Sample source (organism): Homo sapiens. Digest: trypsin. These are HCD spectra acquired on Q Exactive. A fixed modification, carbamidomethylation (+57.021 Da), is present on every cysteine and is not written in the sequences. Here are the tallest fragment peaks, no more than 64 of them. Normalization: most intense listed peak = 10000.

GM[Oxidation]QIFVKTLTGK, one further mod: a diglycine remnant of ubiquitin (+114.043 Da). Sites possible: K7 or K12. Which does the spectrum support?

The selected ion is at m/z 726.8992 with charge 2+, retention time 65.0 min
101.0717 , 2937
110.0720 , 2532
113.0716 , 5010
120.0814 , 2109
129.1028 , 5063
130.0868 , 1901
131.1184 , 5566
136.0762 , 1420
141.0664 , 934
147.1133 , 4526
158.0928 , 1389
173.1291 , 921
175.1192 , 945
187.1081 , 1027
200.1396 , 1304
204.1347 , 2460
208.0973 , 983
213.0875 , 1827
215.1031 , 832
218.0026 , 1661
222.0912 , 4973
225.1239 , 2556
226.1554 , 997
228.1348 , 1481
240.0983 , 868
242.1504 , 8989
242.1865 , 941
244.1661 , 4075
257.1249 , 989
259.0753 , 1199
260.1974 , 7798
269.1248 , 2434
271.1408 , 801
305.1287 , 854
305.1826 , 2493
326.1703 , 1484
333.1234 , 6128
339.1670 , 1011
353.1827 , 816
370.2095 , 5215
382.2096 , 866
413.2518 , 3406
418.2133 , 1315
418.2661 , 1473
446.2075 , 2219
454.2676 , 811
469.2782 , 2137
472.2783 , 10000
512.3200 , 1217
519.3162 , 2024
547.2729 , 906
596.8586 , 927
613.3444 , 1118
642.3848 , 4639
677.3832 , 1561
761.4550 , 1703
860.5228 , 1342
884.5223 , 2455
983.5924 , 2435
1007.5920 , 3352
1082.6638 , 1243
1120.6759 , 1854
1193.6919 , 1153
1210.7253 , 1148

The peptide is GM[Oxidation]QIFVK[GG]TLTGK; the site is K7. On the basis of y_1 at 147.1133, y_2 at 204.1347 and y_3 at 305.1826, the site that fits is K7, not K12.

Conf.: 99%
Fragment ions:
m/z 333.12: b_3
m/z 129.10: y_1-H2O
m/z 147.11: y_1
m/z 1007.59: y_8
m/z 101.07: immonium Q
m/z 305.18: y_3
m/z 204.13: y_2
m/z 269.12: b_3-CH4SO
m/z 446.21: b_4
m/z 120.08: immonium F
m/z 519.32: y_5
m/z 130.09: y_1-NH3
m/z 1120.68: y_9
m/z 761.46: y_6
m/z 418.27: y_4
m/z 860.52: y_7
m/z 418.21: a_4
m/z 187.11: y_2-NH3
m/z 141.07: b_2-CH4SO
m/z 382.21: b_4-CH4SO
m/z 305.13: a_3